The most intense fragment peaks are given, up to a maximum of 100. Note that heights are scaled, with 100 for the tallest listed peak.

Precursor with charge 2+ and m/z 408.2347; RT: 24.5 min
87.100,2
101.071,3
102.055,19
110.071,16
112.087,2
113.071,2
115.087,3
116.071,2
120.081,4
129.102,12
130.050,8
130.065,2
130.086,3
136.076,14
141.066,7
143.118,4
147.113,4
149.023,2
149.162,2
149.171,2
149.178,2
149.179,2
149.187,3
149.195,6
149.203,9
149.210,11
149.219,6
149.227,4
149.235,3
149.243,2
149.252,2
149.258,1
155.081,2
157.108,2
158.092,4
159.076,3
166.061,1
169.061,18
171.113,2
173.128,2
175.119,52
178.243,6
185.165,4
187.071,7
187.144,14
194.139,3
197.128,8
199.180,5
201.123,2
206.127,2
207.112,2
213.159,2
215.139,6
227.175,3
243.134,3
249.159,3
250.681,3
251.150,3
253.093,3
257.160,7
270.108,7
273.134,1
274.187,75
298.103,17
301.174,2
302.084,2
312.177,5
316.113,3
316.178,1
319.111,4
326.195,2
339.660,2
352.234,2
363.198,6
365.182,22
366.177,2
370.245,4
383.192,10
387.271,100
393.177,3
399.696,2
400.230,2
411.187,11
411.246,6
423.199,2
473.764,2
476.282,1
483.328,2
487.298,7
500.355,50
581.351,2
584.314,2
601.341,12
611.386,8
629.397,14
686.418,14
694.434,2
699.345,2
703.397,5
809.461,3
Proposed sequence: EGELLVR
Conf.: very high
Formula: C35H62N10O12; Monoisotopic mass: 814.4549 Da; Error: -0.0 ppm; Share of listed intensity explained: 58%; Cleavages seen: 6 of 6; Neutral mass: 814.455 Da; Order taken from the database: none
Peak annotations:
175.119  y1
274.187  y2
387.271  y3
500.355  y4
250.681  y4^2
629.397  y5
686.418  y6
187.071  b2
316.113  b3
157.108  y1-H2O
158.092  y1-NH3
257.160  y2-NH3
370.245  y3-NH3
483.328  y4-NH3
611.386  y5-H2O
169.061  b2-H2O
298.103  b3-H2O
411.187  b4-H2O
102.055  a1
159.076  a2
185.165  int(LV-CO)
199.180  int(LL-CO)
213.159  int(LV)
215.139  int(EL-CO)
227.175  int(LL)
243.134  int(EL)
112.087  Imm-R-NH3

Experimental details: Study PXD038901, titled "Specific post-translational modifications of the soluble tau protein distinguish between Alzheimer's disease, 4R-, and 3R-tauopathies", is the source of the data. Derived from Homo sapiens. The sample: material: post mortem brain cortex. Protease for the digest: trypsin. Instrument: Orbitrap Fusion Lumos; fragmentation: HCD.